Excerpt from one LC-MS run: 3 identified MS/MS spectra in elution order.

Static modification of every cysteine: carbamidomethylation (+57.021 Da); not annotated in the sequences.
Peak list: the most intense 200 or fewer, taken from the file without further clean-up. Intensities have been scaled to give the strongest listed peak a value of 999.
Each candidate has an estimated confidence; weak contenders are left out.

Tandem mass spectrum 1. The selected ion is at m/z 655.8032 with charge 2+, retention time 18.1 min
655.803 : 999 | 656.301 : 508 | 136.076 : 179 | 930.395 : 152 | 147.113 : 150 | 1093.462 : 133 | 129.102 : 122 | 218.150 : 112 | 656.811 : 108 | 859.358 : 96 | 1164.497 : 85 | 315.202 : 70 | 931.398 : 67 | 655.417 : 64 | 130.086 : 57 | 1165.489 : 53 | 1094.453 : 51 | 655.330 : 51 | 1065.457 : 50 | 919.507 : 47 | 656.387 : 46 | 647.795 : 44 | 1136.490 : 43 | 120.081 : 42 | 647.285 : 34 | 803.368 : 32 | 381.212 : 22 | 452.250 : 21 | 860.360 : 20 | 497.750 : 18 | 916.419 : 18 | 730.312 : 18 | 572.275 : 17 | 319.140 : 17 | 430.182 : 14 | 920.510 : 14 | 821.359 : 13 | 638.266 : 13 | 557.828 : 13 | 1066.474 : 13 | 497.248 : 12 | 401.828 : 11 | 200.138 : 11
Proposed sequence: RWEEEEAYAK - 99%
Marked peaks: y1-H2O (129.102) | y1-NH3 (130.086) | imm. Y (136.076) | y1 (147.113) | y2-H2O (200.138) | y2 (218.150) | y3 (381.212) | b6(2+) (430.182) | y4 (452.250) | prec-NH3(2+) (647.285) | prec(2+) (655.803) | prec(2+) iso1 (656.301) | b5 (730.312) | b6 (859.358) | b6 iso1 (860.360) | b7 (930.395) | b7 iso1 (931.398) | a8 (1065.457) | b8 (1093.462) | y9-H2O (1136.490) | b9 (1164.497)

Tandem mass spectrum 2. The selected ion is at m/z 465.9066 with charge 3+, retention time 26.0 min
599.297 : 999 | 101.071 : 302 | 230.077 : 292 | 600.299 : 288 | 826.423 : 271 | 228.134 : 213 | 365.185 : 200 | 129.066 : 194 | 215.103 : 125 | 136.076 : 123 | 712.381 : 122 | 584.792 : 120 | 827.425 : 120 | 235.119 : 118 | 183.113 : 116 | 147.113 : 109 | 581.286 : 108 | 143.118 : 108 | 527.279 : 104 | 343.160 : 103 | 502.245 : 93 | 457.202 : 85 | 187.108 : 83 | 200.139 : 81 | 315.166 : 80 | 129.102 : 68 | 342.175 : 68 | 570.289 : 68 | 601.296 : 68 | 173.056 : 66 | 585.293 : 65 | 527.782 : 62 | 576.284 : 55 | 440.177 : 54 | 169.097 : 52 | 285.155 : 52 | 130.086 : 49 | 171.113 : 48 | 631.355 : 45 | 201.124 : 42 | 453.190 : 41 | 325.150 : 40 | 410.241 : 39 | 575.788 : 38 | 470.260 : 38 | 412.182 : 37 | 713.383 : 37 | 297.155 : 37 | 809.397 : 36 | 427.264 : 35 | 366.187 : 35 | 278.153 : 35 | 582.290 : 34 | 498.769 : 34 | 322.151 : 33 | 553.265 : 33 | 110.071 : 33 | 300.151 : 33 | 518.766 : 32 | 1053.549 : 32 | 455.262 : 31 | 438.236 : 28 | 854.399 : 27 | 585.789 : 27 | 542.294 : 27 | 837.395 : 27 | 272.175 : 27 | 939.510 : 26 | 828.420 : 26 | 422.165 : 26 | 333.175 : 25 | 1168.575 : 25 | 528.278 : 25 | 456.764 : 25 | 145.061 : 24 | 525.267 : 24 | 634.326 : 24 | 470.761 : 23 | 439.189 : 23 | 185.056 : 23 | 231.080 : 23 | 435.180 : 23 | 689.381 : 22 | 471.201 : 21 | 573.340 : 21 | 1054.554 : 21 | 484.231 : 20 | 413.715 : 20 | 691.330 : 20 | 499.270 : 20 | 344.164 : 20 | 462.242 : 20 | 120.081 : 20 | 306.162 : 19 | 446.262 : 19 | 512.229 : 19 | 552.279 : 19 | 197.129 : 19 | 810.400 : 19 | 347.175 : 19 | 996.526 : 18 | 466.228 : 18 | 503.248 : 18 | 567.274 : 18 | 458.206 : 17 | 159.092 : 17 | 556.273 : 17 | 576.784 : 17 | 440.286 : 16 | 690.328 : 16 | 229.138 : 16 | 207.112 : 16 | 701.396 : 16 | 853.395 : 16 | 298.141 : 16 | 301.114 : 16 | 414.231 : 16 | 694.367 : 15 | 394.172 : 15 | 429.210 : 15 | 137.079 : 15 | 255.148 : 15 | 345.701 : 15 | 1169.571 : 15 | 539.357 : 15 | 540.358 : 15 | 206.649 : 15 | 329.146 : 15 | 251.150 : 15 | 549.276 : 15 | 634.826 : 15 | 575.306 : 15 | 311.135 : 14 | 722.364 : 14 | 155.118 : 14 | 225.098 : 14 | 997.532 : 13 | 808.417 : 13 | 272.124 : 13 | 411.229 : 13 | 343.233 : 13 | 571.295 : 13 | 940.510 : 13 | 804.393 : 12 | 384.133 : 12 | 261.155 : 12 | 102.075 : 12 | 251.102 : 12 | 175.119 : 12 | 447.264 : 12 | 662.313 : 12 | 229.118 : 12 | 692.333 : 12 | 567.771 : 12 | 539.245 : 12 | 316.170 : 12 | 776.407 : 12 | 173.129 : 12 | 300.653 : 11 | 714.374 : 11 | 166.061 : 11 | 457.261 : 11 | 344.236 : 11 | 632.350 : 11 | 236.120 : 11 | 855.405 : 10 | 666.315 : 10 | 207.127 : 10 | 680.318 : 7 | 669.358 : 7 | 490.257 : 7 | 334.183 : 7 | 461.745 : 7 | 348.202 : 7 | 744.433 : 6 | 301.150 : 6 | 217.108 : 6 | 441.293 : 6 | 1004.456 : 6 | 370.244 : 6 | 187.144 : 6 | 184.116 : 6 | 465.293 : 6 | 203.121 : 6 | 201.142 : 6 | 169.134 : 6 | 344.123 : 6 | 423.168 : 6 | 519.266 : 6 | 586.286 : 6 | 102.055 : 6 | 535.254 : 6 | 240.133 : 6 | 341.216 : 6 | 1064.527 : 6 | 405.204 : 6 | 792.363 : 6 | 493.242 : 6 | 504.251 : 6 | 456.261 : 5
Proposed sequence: GAVDGGLNIPHSMK - 99%
Marked peaks: a2 (101.071) | a2 iso1 (102.075) | imm. H (110.071) | b2 (129.066) | y1-H2O (129.102) | y1-NH3 (130.086) | internal AV-CO (143.118) | internal DG-CO (145.061) | y1 (147.113) | internal AV (171.113) | internal DG (173.056) | internal VD-CO (187.108) | a3 (200.139) | a3 iso1 (201.142) | internal VD (215.103) | internal HS (225.098) | b3 (228.134) | b3 iso1 (229.138) | internal DGG (230.077) | internal DGG iso1 (231.080) | internal PH (235.119) | internal PH iso1 (236.120) | internal VDG (272.124) | y2 (278.153) | internal GLN (285.155) | y5(2+) (300.151) | y5(2+) iso1 (300.653) | a4 (315.166) | a4 iso1 (316.170) | internal PHS (322.151) | b4-H2O (325.150) | internal VDGG (329.146) | internal LNI (341.216) | internal GGLN (342.175) | b4 (343.160) | b4 iso1 (344.164) | y3-H2O (347.175) | internal IPH (348.202) | y3 (365.185) | y3 iso1 (366.187) | y7-NH3(2+) (405.204) | y7(2+) (413.715) | a6 (429.210) | b6-H2O (439.189) | internal PHSM (453.190) | b6 (457.202) | b6 iso1 (458.206) | y8-NH3(2+) (461.745) | internal NIPH (462.242) | y8(2+) (470.260) | y8(2+) iso1 (470.761) | y4-H2O (484.231) | y9-NH3(2+) (490.257) | y9(2+) (498.769) | y9(2+) iso1 (499.270) | y4 (502.245) | y4 iso1 (503.248) | y4 iso2 (504.251) | y10-NH3(2+) (518.766) | y10-NH3(2+) iso1 (519.266) | y10(2+) (527.279) | y10(2+) iso1 (527.782) | y10(2+) iso2 (528.278) | a7 (542.294) | b7-H2O (552.279) | b7 (570.289) | b7 iso1 (571.295) | y11-H2O(2+) (575.788) | y11-NH3(2+) (576.284) | y11-NH3(2+) iso1 (576.784) | y5-H2O (581.286) | y5-H2O iso1 (582.290) | y11(2+) (584.792) | y11(2+) iso1 (585.293) | y5 (599.297) | y5 iso1 (600.299) | y12(2+) (634.326) | y12(2+) iso1 (634.826) | b8-H2O (666.315) | y6-H2O (694.367) | y6 (712.381) | y6 iso1 (713.383) | y7-H2O (808.417) | y7-NH3 (809.397) | y7-NH3 iso1 (810.400) | y7 (826.423) | y7 iso1 (827.425) | y8 (939.510) | y8 iso1 (940.510) | y9 (996.526) | y9 iso1 (997.532) | y10 (1053.549) | y10 iso1 (1054.554) | y11 (1168.575) | y11 iso1 (1169.571)

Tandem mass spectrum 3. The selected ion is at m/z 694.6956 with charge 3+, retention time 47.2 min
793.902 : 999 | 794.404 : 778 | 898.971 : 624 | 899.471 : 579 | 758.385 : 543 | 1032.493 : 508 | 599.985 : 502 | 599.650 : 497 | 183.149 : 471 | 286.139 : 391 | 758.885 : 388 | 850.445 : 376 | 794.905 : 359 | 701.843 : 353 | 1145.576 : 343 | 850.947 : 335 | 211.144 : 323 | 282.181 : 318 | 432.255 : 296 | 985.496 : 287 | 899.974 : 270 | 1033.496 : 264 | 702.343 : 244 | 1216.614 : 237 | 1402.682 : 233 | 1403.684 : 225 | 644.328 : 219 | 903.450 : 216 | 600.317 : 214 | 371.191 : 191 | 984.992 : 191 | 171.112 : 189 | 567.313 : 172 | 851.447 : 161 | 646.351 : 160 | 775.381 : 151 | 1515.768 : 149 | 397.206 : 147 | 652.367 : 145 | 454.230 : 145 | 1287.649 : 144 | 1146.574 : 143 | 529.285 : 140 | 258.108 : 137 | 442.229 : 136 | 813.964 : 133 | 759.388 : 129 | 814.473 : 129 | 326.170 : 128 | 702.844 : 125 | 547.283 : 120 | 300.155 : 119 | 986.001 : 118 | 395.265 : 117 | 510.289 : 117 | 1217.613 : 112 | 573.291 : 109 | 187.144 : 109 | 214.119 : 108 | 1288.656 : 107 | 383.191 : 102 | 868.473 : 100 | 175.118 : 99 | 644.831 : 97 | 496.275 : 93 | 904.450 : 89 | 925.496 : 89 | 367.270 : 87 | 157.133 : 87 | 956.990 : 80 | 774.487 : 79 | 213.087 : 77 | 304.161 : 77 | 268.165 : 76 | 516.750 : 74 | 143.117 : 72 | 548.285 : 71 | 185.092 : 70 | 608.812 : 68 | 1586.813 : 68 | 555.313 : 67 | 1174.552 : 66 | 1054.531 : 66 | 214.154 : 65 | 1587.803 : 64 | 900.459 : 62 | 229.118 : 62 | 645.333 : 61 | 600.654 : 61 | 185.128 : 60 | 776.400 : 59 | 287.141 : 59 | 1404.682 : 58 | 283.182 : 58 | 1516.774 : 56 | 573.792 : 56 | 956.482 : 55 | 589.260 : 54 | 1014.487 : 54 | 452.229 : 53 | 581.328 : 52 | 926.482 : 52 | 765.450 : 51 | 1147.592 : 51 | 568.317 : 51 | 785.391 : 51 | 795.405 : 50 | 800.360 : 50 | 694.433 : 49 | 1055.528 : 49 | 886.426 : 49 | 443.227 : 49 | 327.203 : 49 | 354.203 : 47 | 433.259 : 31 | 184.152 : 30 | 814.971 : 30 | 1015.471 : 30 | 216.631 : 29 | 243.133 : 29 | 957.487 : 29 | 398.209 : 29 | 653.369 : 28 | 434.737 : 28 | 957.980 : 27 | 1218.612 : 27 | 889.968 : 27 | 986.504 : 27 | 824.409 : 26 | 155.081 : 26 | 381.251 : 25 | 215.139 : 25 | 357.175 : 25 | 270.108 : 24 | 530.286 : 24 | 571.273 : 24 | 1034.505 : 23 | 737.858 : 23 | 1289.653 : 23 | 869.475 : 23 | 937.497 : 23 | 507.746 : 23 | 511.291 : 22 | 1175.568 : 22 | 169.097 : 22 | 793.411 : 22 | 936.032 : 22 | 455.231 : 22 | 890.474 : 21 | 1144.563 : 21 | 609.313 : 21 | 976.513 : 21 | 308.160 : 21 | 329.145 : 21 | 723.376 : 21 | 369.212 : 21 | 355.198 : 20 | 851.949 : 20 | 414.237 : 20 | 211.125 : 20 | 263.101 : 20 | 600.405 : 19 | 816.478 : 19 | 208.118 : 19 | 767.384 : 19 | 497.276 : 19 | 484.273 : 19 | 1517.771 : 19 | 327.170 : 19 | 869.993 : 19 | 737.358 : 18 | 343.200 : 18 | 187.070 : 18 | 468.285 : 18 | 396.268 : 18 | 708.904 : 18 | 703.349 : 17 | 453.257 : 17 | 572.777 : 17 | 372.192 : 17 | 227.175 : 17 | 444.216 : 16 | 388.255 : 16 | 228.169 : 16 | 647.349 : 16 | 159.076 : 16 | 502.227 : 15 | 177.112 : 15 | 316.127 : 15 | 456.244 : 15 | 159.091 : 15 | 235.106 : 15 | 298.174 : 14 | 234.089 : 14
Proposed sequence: LGDPLAIDAAIEQEVDKER - 99%
Marked peaks: a2 (143.117) | internal LA-CO (157.133) | internal DA-CO (159.076) | b2 (171.112) | y1 (175.118) | internal PL-CO (183.149) | internal PL-CO iso1 (184.152) | internal DP-CO (185.092) | internal LA (185.128) | internal DA (187.070) | y3-NH3(2+) (208.118) | internal PL (211.144) | internal DP (213.087) | internal IE-CO (215.139) | y3(2+) (216.631) | internal ID (229.118) | internal IE (243.133) | internal EQ (258.108) | internal GDP (270.108) | internal PLA (282.181) | internal PLA iso1 (283.182) | b3 (286.139) | b3 iso1 (287.141) | internal AID (300.155) | y2 (304.161) | internal DPL (326.170) | internal DPL iso1 (327.170) | internal VDK (343.200) | a4 (355.198) | internal QEV (357.175) | internal IEQ (371.191) | internal IEQ iso1 (372.192) | b4 (383.191) | internal PLAI (395.265) | internal PLAI iso1 (396.268) | internal DPLA (397.206) | internal DPLA iso1 (398.209) | y3 (432.255) | y3 iso1 (433.259) | internal AIEQ (442.229) | y7-H2O(2+) (443.227) | y7(2+) (452.229) | b5 (496.275) | b5 iso1 (497.276) | y8-H2O(2+) (507.746) | internal PLAID (510.289) | internal PLAID iso1 (511.291) | y8(2+) (516.750) | y4 (547.283) | y4 iso1 (548.285) | b6 (567.313) | b6 iso1 (568.317) | y9(2+) (573.291) | y9(2+) iso1 (573.792) | internal PLAIDA (581.328) | y16(3+) (599.650) | y16(3+) iso1 (599.985) | y16(3+) iso2 (600.317) | y16(3+) iso3 (600.654) | y10(2+) (608.812) | y10(2+) iso1 (609.313) | y11(2+) (644.328) | y11(2+) iso1 (644.831) | y11(2+) iso2 (645.333) | y5 (646.351) | y5 iso1 (647.349) | y12(2+) (701.843) | y12(2+) iso1 (702.343) | y12(2+) iso2 (702.844) | y12(2+) iso3 (703.349) | y13(2+) (758.385) | y13(2+) iso1 (758.885) | y13(2+) iso2 (759.388) | y14-NH3(2+) (785.391) | y14(2+) (793.902) | y14(2+) iso1 (794.404) | y14(2+) iso2 (794.905) | y14(2+) iso3 (795.405) | y15(2+) (850.445) | y15(2+) iso1 (850.947) | y15(2+) iso2 (851.447) | y15(2+) iso3 (851.949) | y7-NH3 (886.426) | b17(2+) (889.968) | b17(2+) iso1 (890.474) | y16(2+) (898.971) | y16(2+) iso1 (899.471) | y16(2+) iso2 (899.974) | y7 (903.450) | y7 iso1 (904.450) | b10 (937.497) | y17(2+) (956.482) | y17(2+) iso1 (956.990) | y17(2+) iso2 (957.487) | y18(2+) (984.992) | y18(2+) iso1 (985.496) | y18(2+) iso2 (986.001) | y18(2+) iso3 (986.504) | y8-H2O (1014.487) | y8-NH3 (1015.471) | y8 (1032.493) | y8 iso1 (1033.496) | y8 iso2 (1034.505) | y9 (1145.576) | y9 iso1 (1146.574) | y10 (1216.614) | y10 iso1 (1217.613) | y10 iso2 (1218.612) | y11 (1287.649) | y11 iso1 (1288.656) | y11 iso2 (1289.653) | y12 (1402.682) | y12 iso1 (1403.684) | y12 iso2 (1404.682) | y13 (1515.768) | y13 iso1 (1516.774) | y13 iso2 (1517.771)

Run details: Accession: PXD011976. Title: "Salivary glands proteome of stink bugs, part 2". The material is from Nezara viridula. Cleavage enzyme: trypsin. Note that the instrument was Q Exactive Plus.